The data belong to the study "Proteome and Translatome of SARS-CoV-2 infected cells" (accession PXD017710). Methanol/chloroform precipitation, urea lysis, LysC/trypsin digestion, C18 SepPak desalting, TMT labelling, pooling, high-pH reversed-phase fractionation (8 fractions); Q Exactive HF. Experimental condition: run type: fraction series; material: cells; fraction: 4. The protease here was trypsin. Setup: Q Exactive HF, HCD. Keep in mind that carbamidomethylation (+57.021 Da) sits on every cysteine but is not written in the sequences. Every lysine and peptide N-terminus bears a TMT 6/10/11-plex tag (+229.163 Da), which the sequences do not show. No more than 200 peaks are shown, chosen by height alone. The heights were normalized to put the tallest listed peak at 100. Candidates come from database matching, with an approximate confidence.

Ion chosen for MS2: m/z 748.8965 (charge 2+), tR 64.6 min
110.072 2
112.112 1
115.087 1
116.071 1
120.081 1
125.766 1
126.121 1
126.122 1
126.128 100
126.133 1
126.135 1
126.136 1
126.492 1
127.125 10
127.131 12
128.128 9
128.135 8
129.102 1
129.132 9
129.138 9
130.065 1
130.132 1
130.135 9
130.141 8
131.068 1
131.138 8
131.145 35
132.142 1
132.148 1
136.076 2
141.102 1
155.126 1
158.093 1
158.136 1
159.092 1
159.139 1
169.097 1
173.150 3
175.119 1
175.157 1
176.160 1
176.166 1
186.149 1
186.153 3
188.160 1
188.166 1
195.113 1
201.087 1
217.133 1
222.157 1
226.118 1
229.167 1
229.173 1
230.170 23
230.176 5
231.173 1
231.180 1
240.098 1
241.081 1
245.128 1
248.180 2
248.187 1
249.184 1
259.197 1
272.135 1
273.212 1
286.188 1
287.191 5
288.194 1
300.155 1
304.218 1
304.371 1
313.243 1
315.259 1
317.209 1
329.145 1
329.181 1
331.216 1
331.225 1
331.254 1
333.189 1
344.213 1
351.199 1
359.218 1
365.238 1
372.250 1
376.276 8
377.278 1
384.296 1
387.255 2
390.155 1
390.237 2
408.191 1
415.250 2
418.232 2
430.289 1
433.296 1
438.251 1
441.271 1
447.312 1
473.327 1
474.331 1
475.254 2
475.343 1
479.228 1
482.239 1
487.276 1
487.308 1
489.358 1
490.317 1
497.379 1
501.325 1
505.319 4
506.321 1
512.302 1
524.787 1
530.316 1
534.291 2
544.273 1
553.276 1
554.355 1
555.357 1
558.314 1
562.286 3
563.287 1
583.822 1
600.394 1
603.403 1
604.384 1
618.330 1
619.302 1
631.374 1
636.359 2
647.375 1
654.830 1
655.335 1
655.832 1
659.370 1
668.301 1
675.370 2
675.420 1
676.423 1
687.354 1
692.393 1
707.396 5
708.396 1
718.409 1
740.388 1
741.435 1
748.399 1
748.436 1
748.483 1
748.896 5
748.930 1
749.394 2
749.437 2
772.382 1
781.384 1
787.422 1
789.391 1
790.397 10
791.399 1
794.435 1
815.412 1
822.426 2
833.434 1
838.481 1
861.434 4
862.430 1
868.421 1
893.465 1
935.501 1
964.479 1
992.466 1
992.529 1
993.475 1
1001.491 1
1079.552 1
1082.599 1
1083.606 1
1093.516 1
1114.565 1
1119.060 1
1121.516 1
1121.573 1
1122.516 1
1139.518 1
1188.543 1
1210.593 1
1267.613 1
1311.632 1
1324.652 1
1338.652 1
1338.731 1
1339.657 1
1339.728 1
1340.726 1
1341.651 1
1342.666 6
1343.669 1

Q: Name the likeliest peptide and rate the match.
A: GMGSLDAMEK (99%)

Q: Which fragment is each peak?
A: 376.276 -> y1, 505.319 -> y2, 636.359 -> y3, 707.396 -> y4, 822.426 -> y5, 935.501 -> y6, 1079.552 -> y8, 1210.593 -> y9, 287.191 -> b1, 418.232 -> b2, 475.254 -> b3, 562.286 -> b4, 675.370 -> b5, 790.397 -> b6, 861.434 -> b7, 992.466 -> b8, 1121.516 -> b9, 487.308 -> y2-H2O, 544.273 -> b4-H2O, 772.382 -> b6-H2O, 259.197 -> a1, 390.237 -> a2, 534.291 -> a4, 647.375 -> a5, 833.434 -> a7, 964.479 -> a8, 1093.516 -> a9, 740.388 -> p-NH3 2+, 748.896 -> p 2+, 300.155 -> LDA internal, 230.170 -> whole tag, 126.121 -> reporter ion, 126.122 -> reporter ion, 126.128 -> reporter ion, 126.133 -> reporter ion, 126.135 -> reporter ion, 126.136 -> reporter ion, 127.125 -> reporter ion, 127.131 -> reporter ion, 128.128 -> reporter ion, 128.135 -> reporter ion, 129.132 -> reporter ion, 129.138 -> reporter ion, 130.132 -> reporter ion, 130.135 -> reporter ion, 130.141 -> reporter ion, 131.138 -> reporter ion, 131.145 -> reporter ion, 132.142 -> reporter ion isotope, 132.148 -> reporter ion isotope, 231.173 -> whole tag isotope, 288.194 -> b1 isotope, 377.278 -> y1 isotope, 506.321 -> y2 isotope, 563.287 -> b4 isotope, 708.396 -> y4 isotope, 749.394 -> p 2+ isotope, 791.399 -> b6 isotope, 862.430 -> b7 isotope, 993.475 -> b8 isotope, 1122.516 -> b9 isotope

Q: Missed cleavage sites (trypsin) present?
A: Missed cleavages: none.

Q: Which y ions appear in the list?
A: y1, y2, y3, y4, y5, y6, y8 and y9.

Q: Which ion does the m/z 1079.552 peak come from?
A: Peak at m/z 1079.552, assigned y8: the last 8 residues (GSLDAMEK), charge 1+.